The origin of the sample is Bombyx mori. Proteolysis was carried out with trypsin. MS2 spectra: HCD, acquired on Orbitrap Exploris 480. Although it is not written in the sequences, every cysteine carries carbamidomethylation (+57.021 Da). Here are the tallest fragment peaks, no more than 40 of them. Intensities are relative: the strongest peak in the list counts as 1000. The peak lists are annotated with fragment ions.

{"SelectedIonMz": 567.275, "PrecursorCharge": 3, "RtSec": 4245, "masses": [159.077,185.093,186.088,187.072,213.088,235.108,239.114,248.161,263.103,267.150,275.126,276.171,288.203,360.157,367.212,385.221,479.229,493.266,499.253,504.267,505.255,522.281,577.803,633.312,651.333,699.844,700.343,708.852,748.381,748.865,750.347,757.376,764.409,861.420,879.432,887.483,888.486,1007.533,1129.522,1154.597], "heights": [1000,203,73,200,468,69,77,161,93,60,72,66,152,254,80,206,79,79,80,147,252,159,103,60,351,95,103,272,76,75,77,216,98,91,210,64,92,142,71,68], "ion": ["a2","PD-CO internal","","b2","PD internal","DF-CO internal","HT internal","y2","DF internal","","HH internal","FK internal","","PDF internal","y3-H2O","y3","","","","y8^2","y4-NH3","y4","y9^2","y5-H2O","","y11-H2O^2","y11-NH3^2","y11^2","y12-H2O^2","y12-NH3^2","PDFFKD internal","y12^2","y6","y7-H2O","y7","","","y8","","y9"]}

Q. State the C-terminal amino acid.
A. Residue: lysine (K).

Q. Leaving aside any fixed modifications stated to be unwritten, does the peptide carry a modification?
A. No, none.

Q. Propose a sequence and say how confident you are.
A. DAPDFFKDIEHHTK (99%)

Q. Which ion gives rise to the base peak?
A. For m/z 159.077, the assignment is a2: the first 2 residues (DA), charge 1+, minus CO.

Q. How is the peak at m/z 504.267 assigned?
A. The m/z 504.267 peak is y8^2, meaning the last 8 residues (KDIEHHTK), charge 2+.

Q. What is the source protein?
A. Apolipophorin-III (692632, A0A8R2R2W4), residues 110 to 123 (shared; other genes: 1).

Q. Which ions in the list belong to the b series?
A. b2.